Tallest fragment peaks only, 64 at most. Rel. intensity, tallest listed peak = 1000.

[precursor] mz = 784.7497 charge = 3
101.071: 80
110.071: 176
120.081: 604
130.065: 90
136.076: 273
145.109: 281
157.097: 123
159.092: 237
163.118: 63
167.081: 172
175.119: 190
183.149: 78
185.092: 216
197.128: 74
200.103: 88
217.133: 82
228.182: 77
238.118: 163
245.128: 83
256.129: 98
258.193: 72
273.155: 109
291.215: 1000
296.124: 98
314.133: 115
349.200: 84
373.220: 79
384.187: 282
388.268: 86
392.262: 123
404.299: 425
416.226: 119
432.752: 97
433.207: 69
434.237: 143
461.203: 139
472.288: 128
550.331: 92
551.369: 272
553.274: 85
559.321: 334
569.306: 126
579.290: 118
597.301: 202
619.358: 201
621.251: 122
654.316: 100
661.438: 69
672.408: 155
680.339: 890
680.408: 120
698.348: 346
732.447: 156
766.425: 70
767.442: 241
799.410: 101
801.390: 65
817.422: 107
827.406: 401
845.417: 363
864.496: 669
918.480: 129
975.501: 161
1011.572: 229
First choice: (+144.10)-STTYTFPSAQIFPSEFLK(+144.10)
Estimated probability: 99%
Formula: C106[13C]6H166N22[15N]2O31 | Mass error: -0.9 ppm | Order not fixed by the main ion series: S1-T3, P7-I11
Peaks accounted for:
101.071: 80 = Q immonium
110.071: 176 = ?
120.081: 604 = F immonium
130.065: 90 = ?
136.076: 273 = Y immonium
145.109: 281 = intact tag
157.097: 123 = int PS-CO
159.092: 237 = ?
163.118: 63 = ?
167.081: 172 = int PS-H2O
175.119: 190 = ?
183.149: 78 = ?
185.092: 216 = int PS
197.128: 74 = ?
200.103: 88 = int AQ
217.133: 82 = int FP-CO
228.182: 77 = ?
238.118: 163 = int PSA-H2O
245.128: 83 = int FP
256.129: 98 = int PSA
258.193: 72 = ?
273.155: 109 = ?
291.215: 1000 = y1
296.124: 98 = int PSE-H2O
314.133: 115 = int PSE
349.200: 84 = ?
373.220: 79 = ?
384.187: 282 = int PSAQ
388.268: 86 = ?
392.262: 123 = ?
404.299: 425 = y2
416.226: 119 = b3-H2O
432.752: 97 = y6²⁺
433.207: 69 = int TFPS
434.237: 143 = b3
461.203: 139 = int FPSE
472.288: 128 = ?
550.331: 92 = ?
551.369: 272 = y3
553.274: 85 = ?
559.321: 334 = ?
569.306: 126 = a4
579.290: 118 = b4-H2O
597.301: 202 = b4
619.358: 201 = ?
621.251: 122 = ?
654.316: 100 = ?
661.438: 69 = ?
672.408: 155 = ?
680.339: 890 = b5-H2O
680.408: 120 = y4
698.348: 346 = b5
732.447: 156 = ?
766.425: 70 = ?
767.442: 241 = y5
799.410: 101 = ?
801.390: 65 = ?
817.422: 107 = a6
827.406: 401 = b6-H2O
845.417: 363 = b6
864.496: 669 = y6
918.480: 129 = ?
975.501: 161 = ?
1011.572: 229 = y7

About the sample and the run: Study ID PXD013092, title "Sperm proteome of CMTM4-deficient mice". The sample under study is from Mus musculus. Recorded for this sample: material: sperm; itraq mix: Cmtm4 knockout and wild type. Protein cleavage by trypsin. Acquisition instrument: Q Exactive.